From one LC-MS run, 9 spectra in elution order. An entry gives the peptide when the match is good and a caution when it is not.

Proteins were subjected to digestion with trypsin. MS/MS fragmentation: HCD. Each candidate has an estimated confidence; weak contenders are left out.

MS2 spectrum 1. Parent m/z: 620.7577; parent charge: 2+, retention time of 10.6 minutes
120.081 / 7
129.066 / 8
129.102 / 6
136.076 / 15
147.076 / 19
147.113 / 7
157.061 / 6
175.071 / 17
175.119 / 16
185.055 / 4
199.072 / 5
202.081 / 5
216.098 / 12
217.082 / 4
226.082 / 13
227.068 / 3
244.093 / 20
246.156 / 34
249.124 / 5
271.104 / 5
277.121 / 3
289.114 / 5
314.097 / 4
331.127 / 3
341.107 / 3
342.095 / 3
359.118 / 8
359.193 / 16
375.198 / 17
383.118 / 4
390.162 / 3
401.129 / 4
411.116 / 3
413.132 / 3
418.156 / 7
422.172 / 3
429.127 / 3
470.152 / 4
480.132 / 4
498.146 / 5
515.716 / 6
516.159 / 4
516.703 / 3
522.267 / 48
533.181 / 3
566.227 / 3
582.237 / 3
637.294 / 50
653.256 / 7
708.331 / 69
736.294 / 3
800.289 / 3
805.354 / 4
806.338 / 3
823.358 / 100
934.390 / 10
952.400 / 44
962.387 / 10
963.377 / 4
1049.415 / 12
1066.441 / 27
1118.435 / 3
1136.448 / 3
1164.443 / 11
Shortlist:
* SSNEDADFEAR (99%)
Modified residues: none
Explained intensity: 78%
Cleavages seen: 9 of 10
Annotated peaks:
120.081 / 7 [F immonium]
129.066 / 8 [?]
129.102 / 6 [?]
136.076 / 15 [?]
147.076 / 19 [a2]
147.113 / 7 [?]
157.061 / 6 [b2-18]
175.071 / 17 [b2]
175.119 / 16 [y1]
185.055 / 4 [?]
199.072 / 5 [?]
202.081 / 5 [SN internal]
216.098 / 12 [NE-28 internal]
217.082 / 4 [?]
226.082 / 13 [NE-18 internal]
227.068 / 3 [?]
244.093 / 20 [NE internal]
246.156 / 34 [y2]
249.124 / 5 [?]
271.104 / 5 [b3-18]
277.121 / 3 [?]
289.114 / 5 [b3]
314.097 / 4 [?]
331.127 / 3 [SNE internal]
341.107 / 3 [NED-18 internal]
342.095 / 3 [?]
359.118 / 8 [NED internal]
359.193 / 16 [?]
375.198 / 17 [y3]
383.118 / 4 [?]
390.162 / 3 [a4]
401.129 / 4 [b4-17]
411.116 / 3 [?]
413.132 / 3 [?]
418.156 / 7 [b4]
422.172 / 3 [?]
429.127 / 3 [?]
470.152 / 4 [?]
480.132 / 4 [?]
498.146 / 5 [?]
515.716 / 6 [?]
516.159 / 4 [b5-17]
516.703 / 3 [?]
522.267 / 48 [y4]
533.181 / 3 [b5]
566.227 / 3 [?]
582.237 / 3 [?]
637.294 / 50 [y5]
653.256 / 7 [?]
708.331 / 69 [y6]
736.294 / 3 [?]
800.289 / 3 [?]
805.354 / 4 [y7-18]
806.338 / 3 [y7-17]
823.358 / 100 [y7]
934.390 / 10 [y8-18]
952.400 / 44 [y8]
962.387 / 10 [?]
963.377 / 4 [?]
1049.415 / 12 [y9-17]
1066.441 / 27 [y9]
1118.435 / 3 [?]
1136.448 / 3 [y10-17]
1164.443 / 11 [?]

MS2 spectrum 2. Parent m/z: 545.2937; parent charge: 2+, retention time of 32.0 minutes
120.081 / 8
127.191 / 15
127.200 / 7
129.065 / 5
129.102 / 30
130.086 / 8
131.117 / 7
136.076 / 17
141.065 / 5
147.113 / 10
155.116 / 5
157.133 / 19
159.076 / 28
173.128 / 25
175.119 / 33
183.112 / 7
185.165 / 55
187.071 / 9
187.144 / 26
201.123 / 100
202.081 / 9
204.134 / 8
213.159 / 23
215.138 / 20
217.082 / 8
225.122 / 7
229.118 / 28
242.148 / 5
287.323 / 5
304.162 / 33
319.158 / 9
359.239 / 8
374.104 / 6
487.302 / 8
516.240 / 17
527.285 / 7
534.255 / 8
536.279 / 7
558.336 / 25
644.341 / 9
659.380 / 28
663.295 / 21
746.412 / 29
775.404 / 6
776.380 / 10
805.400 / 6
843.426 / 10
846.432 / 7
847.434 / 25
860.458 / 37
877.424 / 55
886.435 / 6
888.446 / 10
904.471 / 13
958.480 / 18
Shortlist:
* DLNSTAQALR selected as M+1 (99%)
Modified residues: none
Explained intensity: 33%
Cleavages seen: 7 of 9
Annotated peaks:
120.081 / 8 [?]
127.191 / 15 [?]
127.200 / 7 [?]
129.065 / 5 [?]
129.102 / 30 [?]
130.086 / 8 [?]
131.117 / 7 [?]
136.076 / 17 [?]
141.065 / 5 [?]
147.113 / 10 [?]
155.116 / 5 [?]
157.133 / 19 [?]
159.076 / 28 [?]
173.128 / 25 [?]
175.119 / 33 [y1]
183.112 / 7 [?]
185.165 / 55 [?]
187.071 / 9 [?]
187.144 / 26 [?]
201.123 / 100 [a2]
202.081 / 9 [?]
204.134 / 8 [?]
213.159 / 23 [?]
215.138 / 20 [?]
217.082 / 8 [?]
225.122 / 7 [?]
229.118 / 28 [b2]
242.148 / 5 [?]
287.323 / 5 [?]
304.162 / 33 [?]
319.158 / 9 [?]
359.239 / 8 [y3]
374.104 / 6 [?]
487.302 / 8 [y4]
516.240 / 17 [?]
527.285 / 7 [?]
534.255 / 8 [?]
536.279 / 7 [parent-17(2+)]
558.336 / 25 [y5]
644.341 / 9 [?]
659.380 / 28 [y6]
663.295 / 21 [?]
746.412 / 29 [y7]
775.404 / 6 [?]
776.380 / 10 [?]
805.400 / 6 [?]
843.426 / 10 [y8-17]
846.432 / 7 [?]
847.434 / 25 [?]
860.458 / 37 [y8]
877.424 / 55 [?]
886.435 / 6 [?]
888.446 / 10 [?]
904.471 / 13 [?]
958.480 / 18 [?]

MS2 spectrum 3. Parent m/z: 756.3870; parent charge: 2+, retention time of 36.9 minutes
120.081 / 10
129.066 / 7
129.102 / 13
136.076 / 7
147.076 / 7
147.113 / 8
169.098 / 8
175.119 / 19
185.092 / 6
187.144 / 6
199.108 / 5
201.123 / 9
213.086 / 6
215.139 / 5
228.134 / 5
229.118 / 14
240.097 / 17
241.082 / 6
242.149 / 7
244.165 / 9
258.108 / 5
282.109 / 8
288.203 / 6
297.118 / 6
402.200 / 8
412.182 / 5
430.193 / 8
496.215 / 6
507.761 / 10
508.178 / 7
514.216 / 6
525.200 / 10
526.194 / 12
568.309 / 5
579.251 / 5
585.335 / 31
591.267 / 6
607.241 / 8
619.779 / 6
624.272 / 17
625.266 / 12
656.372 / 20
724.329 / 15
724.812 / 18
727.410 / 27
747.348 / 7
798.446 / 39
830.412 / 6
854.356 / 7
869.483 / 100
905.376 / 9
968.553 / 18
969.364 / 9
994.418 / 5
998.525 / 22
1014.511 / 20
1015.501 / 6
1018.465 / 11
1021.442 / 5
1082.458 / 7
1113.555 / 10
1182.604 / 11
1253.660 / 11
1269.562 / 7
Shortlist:
* EQGNNVAAAAPALER selected as M+1 (99%)
Modified residues: none
Explained intensity: 48%
Cleavages seen: 8 of 14
Annotated peaks:
120.081 / 10 [?]
129.066 / 7 [?]
129.102 / 13 [?]
136.076 / 7 [?]
147.076 / 7 [?]
147.113 / 8 [?]
169.098 / 8 [AP internal]
175.119 / 19 [y1]
185.092 / 6 [?]
187.144 / 6 [?]
199.108 / 5 [?]
201.123 / 9 [?]
213.086 / 6 [?]
215.139 / 5 [?]
228.134 / 5 [?]
229.118 / 14 [?]
240.097 / 17 [b2-18]
241.082 / 6 [b2-17]
242.149 / 7 [VAA internal]
244.165 / 9 [?]
258.108 / 5 [b2]
282.109 / 8 [?]
288.203 / 6 [?]
297.118 / 6 [b3-18]
402.200 / 8 [?]
412.182 / 5 [?]
430.193 / 8 [?]
496.215 / 6 [?]
507.761 / 10 [?]
508.178 / 7 [?]
514.216 / 6 [?]
525.200 / 10 [b5-18]
526.194 / 12 [b5-17]
568.309 / 5 [y5-17]
579.251 / 5 [?]
585.335 / 31 [y5]
591.267 / 6 [?]
607.241 / 8 [?]
619.779 / 6 [?]
624.272 / 17 [b6-18]
625.266 / 12 [?]
656.372 / 20 [y6]
724.329 / 15 [?]
724.812 / 18 [?]
727.410 / 27 [y7]
747.348 / 7 [?]
798.446 / 39 [y8]
830.412 / 6 [?]
854.356 / 7 [?]
869.483 / 100 [y9]
905.376 / 9 [?]
968.553 / 18 [y10]
969.364 / 9 [?]
994.418 / 5 [?]
998.525 / 22 [?]
1014.511 / 20 [?]
1015.501 / 6 [?]
1018.465 / 11 [?]
1021.442 / 5 [?]
1082.458 / 7 [?]
1113.555 / 10 [?]
1182.604 / 11 [?]
1253.660 / 11 [y13]
1269.562 / 7 [?]

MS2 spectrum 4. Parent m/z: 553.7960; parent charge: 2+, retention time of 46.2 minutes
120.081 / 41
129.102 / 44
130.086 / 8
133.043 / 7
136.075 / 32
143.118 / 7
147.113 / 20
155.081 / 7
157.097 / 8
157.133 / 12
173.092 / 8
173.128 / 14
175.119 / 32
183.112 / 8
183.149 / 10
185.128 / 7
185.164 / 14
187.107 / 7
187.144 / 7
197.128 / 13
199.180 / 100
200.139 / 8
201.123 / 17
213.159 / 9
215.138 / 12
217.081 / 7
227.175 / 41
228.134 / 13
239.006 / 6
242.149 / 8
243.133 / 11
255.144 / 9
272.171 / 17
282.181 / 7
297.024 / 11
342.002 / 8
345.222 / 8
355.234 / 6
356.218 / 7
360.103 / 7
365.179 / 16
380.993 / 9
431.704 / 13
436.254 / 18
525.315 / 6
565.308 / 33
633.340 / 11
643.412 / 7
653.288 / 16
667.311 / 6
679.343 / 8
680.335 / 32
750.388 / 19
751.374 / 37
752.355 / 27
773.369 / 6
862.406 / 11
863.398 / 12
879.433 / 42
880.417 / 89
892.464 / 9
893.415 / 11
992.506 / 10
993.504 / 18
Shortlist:
* LLEAN(deam)GYAVR (99%)
Modified residues: deamidation on N5
Explained intensity: 44%
Cleavages seen: 7 of 9
Annotated peaks:
120.081 / 41 [?]
129.102 / 44 [?]
130.086 / 8 [?]
133.043 / 7 [?]
136.075 / 32 [Y immonium]
143.118 / 7 [?]
147.113 / 20 [?]
155.081 / 7 [?]
157.097 / 8 [?]
157.133 / 12 [?]
173.092 / 8 [?]
173.128 / 14 [?]
175.119 / 32 [y1]
183.112 / 8 [?]
183.149 / 10 [?]
185.128 / 7 [?]
185.164 / 14 [?]
187.107 / 7 [?]
187.144 / 7 [?]
197.128 / 13 [?]
199.180 / 100 [a2]
200.139 / 8 [?]
201.123 / 17 [?]
213.159 / 9 [?]
215.138 / 12 [LE-28 internal]
217.081 / 7 [?]
227.175 / 41 [b2]
228.134 / 13 [?]
239.006 / 6 [?]
242.149 / 8 [?]
243.133 / 11 [LE internal]
255.144 / 9 [?]
272.171 / 17 [?]
282.181 / 7 [?]
297.024 / 11 [?]
342.002 / 8 [?]
345.222 / 8 [y3]
355.234 / 6 [?]
356.218 / 7 [b3]
360.103 / 7 [?]
365.179 / 16 [?]
380.993 / 9 [?]
431.704 / 13 [y8-18(2+)]
436.254 / 18 [?]
525.315 / 6 [?]
565.308 / 33 [y5]
633.340 / 11 [?]
643.412 / 7 [?]
653.288 / 16 [?]
667.311 / 6 [?]
679.343 / 8 [?]
680.335 / 32 [y6]
750.388 / 19 [?]
751.374 / 37 [y7]
752.355 / 27 [?]
773.369 / 6 [?]
862.406 / 11 [y8-18]
863.398 / 12 [?]
879.433 / 42 [?]
880.417 / 89 [y8]
892.464 / 9 [?]
893.415 / 11 [?]
992.506 / 10 [?]
993.504 / 18 [y9]

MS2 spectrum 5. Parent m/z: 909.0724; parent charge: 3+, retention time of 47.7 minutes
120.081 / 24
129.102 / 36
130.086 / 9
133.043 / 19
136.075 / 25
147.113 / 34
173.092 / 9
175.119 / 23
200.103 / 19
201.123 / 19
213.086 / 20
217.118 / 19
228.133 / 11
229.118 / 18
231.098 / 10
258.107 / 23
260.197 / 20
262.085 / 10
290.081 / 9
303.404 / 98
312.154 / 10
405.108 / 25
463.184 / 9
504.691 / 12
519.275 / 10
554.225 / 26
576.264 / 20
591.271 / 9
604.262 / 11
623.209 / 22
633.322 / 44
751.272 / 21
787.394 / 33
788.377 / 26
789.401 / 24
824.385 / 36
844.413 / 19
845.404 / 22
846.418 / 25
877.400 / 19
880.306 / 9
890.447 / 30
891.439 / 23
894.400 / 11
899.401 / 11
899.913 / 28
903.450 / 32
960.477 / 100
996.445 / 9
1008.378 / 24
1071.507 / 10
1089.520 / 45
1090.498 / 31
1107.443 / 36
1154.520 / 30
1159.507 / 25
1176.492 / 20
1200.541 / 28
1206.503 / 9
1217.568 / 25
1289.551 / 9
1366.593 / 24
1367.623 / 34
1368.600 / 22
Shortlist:
* C(cam)EDFAQEQVVETAQEGGGGVNSGDIK selected as M+1 (99%)
Modified residues: carbamidomethylation on C1
Explained intensity: 53%
Cleavages seen: 18 of 25
Annotated peaks:
120.081 / 24 [F immonium]
129.102 / 36 [y1-18]
130.086 / 9 [y1-17]
133.043 / 19 [a1]
136.075 / 25 [?]
147.113 / 34 [y1]
173.092 / 9 [TA internal]
175.119 / 23 [?]
200.103 / 19 [AQ internal]
201.123 / 19 [VE-28 internal]
213.086 / 20 [ET-18 internal]
217.118 / 19 [?]
228.133 / 11 [QV internal]
229.118 / 18 [VE internal]
231.098 / 10 [ET internal]
258.107 / 23 [QE internal]
260.197 / 20 [y2]
262.085 / 10 [a2]
290.081 / 9 [b2]
303.404 / 98 [?]
312.154 / 10 [?]
405.108 / 25 [b3]
463.184 / 9 [EDFA internal]
504.691 / 12 [?]
519.275 / 10 [y5]
554.225 / 26 [?]
576.264 / 20 [?]
591.271 / 9 [?]
604.262 / 11 [?]
623.209 / 22 [b5]
633.322 / 44 [y6]
751.272 / 21 [b6]
787.394 / 33 [?]
788.377 / 26 [?]
789.401 / 24 [y8]
824.385 / 36 [?]
844.413 / 19 [?]
845.404 / 22 [?]
846.418 / 25 [y9]
877.400 / 19 [?]
880.306 / 9 [b7]
890.447 / 30 [?]
891.439 / 23 [?]
894.400 / 11 [?]
899.401 / 11 [?]
899.913 / 28 [?]
903.450 / 32 [y10]
960.477 / 100 [y11]
996.445 / 9 [?]
1008.378 / 24 [b8]
1071.507 / 10 [y12-18]
1089.520 / 45 [y12]
1090.498 / 31 [?]
1107.443 / 36 [b9]
1154.520 / 30 [?]
1159.507 / 25 [?]
1176.492 / 20 [?]
1200.541 / 28 [y13-17]
1206.503 / 9 [b10]
1217.568 / 25 [y13]
1289.551 / 9 [?]
1366.593 / 24 [?]
1367.623 / 34 [?]
1368.600 / 22 [?]

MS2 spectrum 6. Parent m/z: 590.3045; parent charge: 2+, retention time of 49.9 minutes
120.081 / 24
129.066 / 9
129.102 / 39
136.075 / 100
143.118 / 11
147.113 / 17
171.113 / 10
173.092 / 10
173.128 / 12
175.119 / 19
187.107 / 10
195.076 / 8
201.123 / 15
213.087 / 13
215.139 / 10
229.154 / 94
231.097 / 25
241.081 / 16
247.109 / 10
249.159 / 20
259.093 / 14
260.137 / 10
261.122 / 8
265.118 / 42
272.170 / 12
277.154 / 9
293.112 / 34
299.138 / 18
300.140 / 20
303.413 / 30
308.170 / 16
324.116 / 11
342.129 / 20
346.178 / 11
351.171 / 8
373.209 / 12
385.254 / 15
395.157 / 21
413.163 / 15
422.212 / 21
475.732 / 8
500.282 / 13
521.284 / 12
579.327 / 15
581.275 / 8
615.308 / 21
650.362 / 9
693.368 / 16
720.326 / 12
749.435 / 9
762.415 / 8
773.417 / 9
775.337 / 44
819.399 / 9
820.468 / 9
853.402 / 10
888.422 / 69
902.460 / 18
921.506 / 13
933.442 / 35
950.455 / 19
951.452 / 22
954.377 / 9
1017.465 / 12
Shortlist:
* EETAVAHVNPL (99%)
Modified residues: none
Explained intensity: 29%
Cleavages seen: 6 of 10
Annotated peaks:
120.081 / 24 [?]
129.066 / 9 [?]
129.102 / 39 [?]
136.075 / 100 [?]
143.118 / 11 [?]
147.113 / 17 [?]
171.113 / 10 [?]
173.092 / 10 [?]
173.128 / 12 [?]
175.119 / 19 [?]
187.107 / 10 [?]
195.076 / 8 [?]
201.123 / 15 [?]
213.087 / 13 [?]
215.139 / 10 [?]
229.154 / 94 [y2]
231.097 / 25 [a2]
241.081 / 16 [b2-18]
247.109 / 10 [?]
249.159 / 20 [?]
259.093 / 14 [b2]
260.137 / 10 [?]
261.122 / 8 [?]
265.118 / 42 [?]
272.170 / 12 [?]
277.154 / 9 [?]
293.112 / 34 [?]
299.138 / 18 [?]
300.140 / 20 [?]
303.413 / 30 [?]
308.170 / 16 [VAH internal]
324.116 / 11 [?]
342.129 / 20 [b3-18]
346.178 / 11 [?]
351.171 / 8 [?]
373.209 / 12 [?]
385.254 / 15 [?]
395.157 / 21 [?]
413.163 / 15 [b4-18]
422.212 / 21 [AHVN internal]
475.732 / 8 [?]
500.282 / 13 [?]
521.284 / 12 [?]
579.327 / 15 [y5]
581.275 / 8 [?]
615.308 / 21 [?]
650.362 / 9 [y6]
693.368 / 16 [?]
720.326 / 12 [b7-18]
749.435 / 9 [y7]
762.415 / 8 [?]
773.417 / 9 [?]
775.337 / 44 [?]
819.399 / 9 [b8-18]
820.468 / 9 [y8]
853.402 / 10 [?]
888.422 / 69 [?]
902.460 / 18 [?]
921.506 / 13 [y9]
933.442 / 35 [b9-18]
950.455 / 19 [?]
951.452 / 22 [b9]
954.377 / 9 [?]
1017.465 / 12 [?]

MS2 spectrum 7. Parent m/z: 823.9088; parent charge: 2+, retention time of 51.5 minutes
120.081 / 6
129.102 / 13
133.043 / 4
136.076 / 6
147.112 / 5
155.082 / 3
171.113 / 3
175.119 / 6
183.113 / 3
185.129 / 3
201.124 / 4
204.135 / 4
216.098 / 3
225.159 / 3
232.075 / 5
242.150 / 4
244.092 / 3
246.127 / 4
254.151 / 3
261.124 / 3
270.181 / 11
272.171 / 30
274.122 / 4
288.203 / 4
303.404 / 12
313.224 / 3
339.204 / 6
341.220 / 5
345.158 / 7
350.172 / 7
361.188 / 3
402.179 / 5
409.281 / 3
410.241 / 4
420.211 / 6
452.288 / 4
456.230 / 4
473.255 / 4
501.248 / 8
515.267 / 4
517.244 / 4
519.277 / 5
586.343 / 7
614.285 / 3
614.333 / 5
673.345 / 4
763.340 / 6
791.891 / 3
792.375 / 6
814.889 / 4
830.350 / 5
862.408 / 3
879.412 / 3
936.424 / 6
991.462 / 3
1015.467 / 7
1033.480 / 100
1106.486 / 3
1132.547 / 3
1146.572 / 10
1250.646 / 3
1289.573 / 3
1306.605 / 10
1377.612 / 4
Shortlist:
* VGLAC(cam)LPGSSGQ(deam)VSEGK (95%)
Modified residues: carbamidomethylation on C5 and deamidation on Q12
Explained intensity: 63%
Cleavages seen: 11 of 16
Annotated peaks:
120.081 / 6 [?]
129.102 / 13 [a2]
133.043 / 4 [C(cam) immonium]
136.076 / 6 [?]
147.112 / 5 [y1]
155.082 / 3 [PG internal]
171.113 / 3 [GL internal]
175.119 / 6 [?]
183.113 / 3 [?]
185.129 / 3 [LA internal]
201.124 / 4 [?]
204.135 / 4 [y2]
216.098 / 3 [?]
225.159 / 3 [?]
232.075 / 5 [AC(cam) internal]
242.150 / 4 [GLA internal]
244.092 / 3 [?]
246.127 / 4 [C(cam)L-28 internal]
254.151 / 3 [?]
261.124 / 3 [?]
270.181 / 11 [b3]
272.171 / 30 [?]
274.122 / 4 [C(cam)L internal]
288.203 / 4 [?]
303.404 / 12 [?]
313.224 / 3 [a4]
339.204 / 6 [?]
341.220 / 5 [b4]
345.158 / 7 [LAC(cam) internal]
350.172 / 7 [?]
361.188 / 3 [?]
402.179 / 5 [GLAC(cam) internal]
409.281 / 3 [?]
410.241 / 4 [?]
420.211 / 6 [y4]
452.288 / 4 [?]
456.230 / 4 [?]
473.255 / 4 [a5]
501.248 / 8 [b5]
515.267 / 4 [?]
517.244 / 4 [y11(2+)]
519.277 / 5 [y5]
586.343 / 7 [a6]
614.285 / 3 [?]
614.333 / 5 [b6]
673.345 / 4 [?]
763.340 / 6 [?]
791.891 / 3 [?]
792.375 / 6 [y8]
814.889 / 4 [parent-18(2+)]
830.350 / 5 [?]
862.408 / 3 [?]
879.412 / 3 [y9]
936.424 / 6 [y10]
991.462 / 3 [?]
1015.467 / 7 [y11-18]
1033.480 / 100 [y11]
1106.486 / 3 [?]
1132.547 / 3 [?]
1146.572 / 10 [y12]
1250.646 / 3 [?]
1289.573 / 3 [y13-17]
1306.605 / 10 [y13]
1377.612 / 4 [y14]

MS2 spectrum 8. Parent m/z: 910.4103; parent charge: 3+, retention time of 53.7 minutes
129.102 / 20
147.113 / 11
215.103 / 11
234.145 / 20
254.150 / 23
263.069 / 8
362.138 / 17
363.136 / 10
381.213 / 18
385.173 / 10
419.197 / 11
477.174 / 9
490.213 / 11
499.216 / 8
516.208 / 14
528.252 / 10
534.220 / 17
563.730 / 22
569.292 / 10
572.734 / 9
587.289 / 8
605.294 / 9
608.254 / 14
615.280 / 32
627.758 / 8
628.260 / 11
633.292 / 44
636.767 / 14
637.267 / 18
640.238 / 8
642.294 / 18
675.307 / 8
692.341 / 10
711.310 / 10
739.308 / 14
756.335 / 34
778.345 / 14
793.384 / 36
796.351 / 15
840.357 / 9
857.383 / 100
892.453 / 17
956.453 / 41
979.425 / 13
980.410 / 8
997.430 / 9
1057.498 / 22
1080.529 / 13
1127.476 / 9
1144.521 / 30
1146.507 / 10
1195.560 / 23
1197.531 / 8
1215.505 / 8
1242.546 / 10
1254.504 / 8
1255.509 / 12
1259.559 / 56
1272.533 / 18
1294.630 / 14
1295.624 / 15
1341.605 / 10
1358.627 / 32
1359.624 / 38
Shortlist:
* ATVMDVYNSM(diox)AGVVDSTVTNNM(ox)FSK (50%)
* ATVM(diox)DVYNSMAGVVDSTVTNNM(ox)FSK (40%)
* other (10%)
The peaks do not settle the modification site.
Annotated peaks for the leading candidate:
129.102 / 20 [y1-18]
147.113 / 11 [y1]
215.103 / 11 [DV internal]
234.145 / 20 [y2]
254.150 / 23 [b3-18]
263.069 / 8 [?]
362.138 / 17 [?]
363.136 / 10 [?]
381.213 / 18 [y3]
385.173 / 10 [?]
419.197 / 11 [?]
477.174 / 9 [TNNM(ox) internal]
490.213 / 11 [?]
499.216 / 8 [?]
516.208 / 14 [?]
528.252 / 10 [y4]
534.220 / 17 [?]
563.730 / 22 [?]
569.292 / 10 [?]
572.734 / 9 [?]
587.289 / 8 [?]
605.294 / 9 [?]
608.254 / 14 [?]
615.280 / 32 [?]
627.758 / 8 [?]
628.260 / 11 [?]
633.292 / 44 [?]
636.767 / 14 [?]
637.267 / 18 [?]
640.238 / 8 [?]
642.294 / 18 [y5]
675.307 / 8 [?]
692.341 / 10 [y6-64]
711.310 / 10 [?]
739.308 / 14 [y6-17]
756.335 / 34 [y6]
778.345 / 14 [?]
793.384 / 36 [y15(2+)]
796.351 / 15 [?]
840.357 / 9 [y7-17]
857.383 / 100 [y7]
892.453 / 17 [y8-64]
956.453 / 41 [y8]
979.425 / 13 [?]
980.410 / 8 [?]
997.430 / 9 [?]
1057.498 / 22 [y9]
1080.529 / 13 [y10-64]
1127.476 / 9 [?]
1144.521 / 30 [?]
1146.507 / 10 [?]
1195.560 / 23 [y11-64]
1197.531 / 8 [?]
1215.505 / 8 [b11]
1242.546 / 10 [?]
1254.504 / 8 [b12-18]
1255.509 / 12 [b12-17]
1259.559 / 56 [y11]
1272.533 / 18 [b12]
1294.630 / 14 [y12-64]
1295.624 / 15 [y12-64 M+1]
1341.605 / 10 [y12-17]
1358.627 / 32 [y12]
1359.624 / 38 [y12 M+1]

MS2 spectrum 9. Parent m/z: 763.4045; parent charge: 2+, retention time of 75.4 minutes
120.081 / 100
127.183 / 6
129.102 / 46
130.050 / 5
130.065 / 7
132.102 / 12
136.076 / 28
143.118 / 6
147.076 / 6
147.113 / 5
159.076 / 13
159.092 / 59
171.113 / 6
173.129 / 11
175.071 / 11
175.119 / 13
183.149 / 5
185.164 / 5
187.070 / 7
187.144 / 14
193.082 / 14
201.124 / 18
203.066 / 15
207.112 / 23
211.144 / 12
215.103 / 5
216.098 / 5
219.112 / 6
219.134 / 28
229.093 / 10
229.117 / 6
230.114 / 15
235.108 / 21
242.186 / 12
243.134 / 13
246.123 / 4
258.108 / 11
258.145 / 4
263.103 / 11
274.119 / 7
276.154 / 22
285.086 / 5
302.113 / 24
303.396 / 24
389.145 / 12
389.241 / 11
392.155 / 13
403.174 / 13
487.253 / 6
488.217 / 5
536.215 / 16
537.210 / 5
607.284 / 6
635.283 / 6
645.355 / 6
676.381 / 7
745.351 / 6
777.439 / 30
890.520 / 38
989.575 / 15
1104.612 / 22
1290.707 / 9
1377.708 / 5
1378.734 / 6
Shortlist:
* FSWDVITSSILKE selected as M+1 (99%)
Modified residues: none
Explained intensity: 58%
Cleavages seen: 9 of 12
Annotated peaks:
120.081 / 100 [F immonium]
127.183 / 6 [?]
129.102 / 46 [?]
130.050 / 5 [y1-18]
130.065 / 7 [?]
132.102 / 12 [?]
136.076 / 28 [?]
143.118 / 6 [?]
147.076 / 6 [SS-28 internal]
147.113 / 5 [?]
159.076 / 13 [?]
159.092 / 59 [W immonium]
171.113 / 6 [?]
173.129 / 11 [SI-28 internal]
175.071 / 11 [SS internal]
175.119 / 13 [?]
183.149 / 5 [?]
185.164 / 5 [?]
187.070 / 7 [?]
187.144 / 14 [?]
193.082 / 14 [?]
201.124 / 18 [SI internal]
203.066 / 15 [?]
207.112 / 23 [a2]
211.144 / 12 [?]
215.103 / 5 [DV internal]
216.098 / 5 [?]
219.112 / 6 [?]
219.134 / 28 [?]
229.093 / 10 [?]
229.117 / 6 [?]
230.114 / 15 [?]
235.108 / 21 [b2]
242.186 / 12 [LK internal]
243.134 / 13 [?]
246.123 / 4 [SW-28 internal]
258.108 / 11 [?]
258.145 / 4 [y2-18]
263.103 / 11 [?]
274.119 / 7 [SW internal]
276.154 / 22 [y2]
285.086 / 5 [?]
302.113 / 24 [WD internal]
303.396 / 24 [?]
389.145 / 12 [SWD internal]
389.241 / 11 [y3]
392.155 / 13 [?]
403.174 / 13 [b3-18]
487.253 / 6 [?]
488.217 / 5 [SWDV internal]
536.215 / 16 [b4]
537.210 / 5 [?]
607.284 / 6 [a5]
635.283 / 6 [b5]
645.355 / 6 [?]
676.381 / 7 [y6]
745.351 / 6 [?]
777.439 / 30 [y7]
890.520 / 38 [y8]
989.575 / 15 [y9]
1104.612 / 22 [y10]
1290.707 / 9 [y11]
1377.708 / 5 [y12]
1378.734 / 6 [?]